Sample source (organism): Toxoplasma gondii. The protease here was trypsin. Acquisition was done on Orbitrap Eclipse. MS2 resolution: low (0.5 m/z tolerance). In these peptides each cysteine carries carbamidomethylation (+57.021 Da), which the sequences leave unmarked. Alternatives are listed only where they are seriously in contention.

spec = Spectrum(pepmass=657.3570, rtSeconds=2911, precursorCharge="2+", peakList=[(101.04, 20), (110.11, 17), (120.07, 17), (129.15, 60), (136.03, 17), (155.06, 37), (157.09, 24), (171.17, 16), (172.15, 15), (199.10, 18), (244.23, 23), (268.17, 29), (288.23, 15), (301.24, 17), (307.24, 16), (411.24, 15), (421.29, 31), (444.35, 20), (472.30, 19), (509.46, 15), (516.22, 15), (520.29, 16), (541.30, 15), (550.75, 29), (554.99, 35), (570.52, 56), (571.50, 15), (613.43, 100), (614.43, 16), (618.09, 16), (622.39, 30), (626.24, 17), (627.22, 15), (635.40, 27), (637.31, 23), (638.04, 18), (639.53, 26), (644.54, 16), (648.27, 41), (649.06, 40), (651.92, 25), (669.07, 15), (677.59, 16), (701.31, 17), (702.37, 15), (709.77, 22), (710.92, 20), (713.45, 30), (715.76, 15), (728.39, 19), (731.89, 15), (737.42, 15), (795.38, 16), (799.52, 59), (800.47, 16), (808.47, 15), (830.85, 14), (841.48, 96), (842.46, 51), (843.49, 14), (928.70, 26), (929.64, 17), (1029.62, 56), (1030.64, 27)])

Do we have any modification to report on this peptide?
No, none.

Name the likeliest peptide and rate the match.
{"GVQTESVPEVLR": 0.99}

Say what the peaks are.
mz,ion
288.23,y2
516.22,y4
613.43,y5
799.52,y7
928.70,y8
1029.62,y9
157.09,b2
701.31,b7
268.17,b3-NH3
129.15,a2
648.27,p-H2O++
614.43,y5 isotope
800.47,y7 isotope
929.64,y8 isotope
1030.64,y9 isotope

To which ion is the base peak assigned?
m/z 613.43 is assigned as y5, that is, the last 5 residues (PEVLR), charge 1+.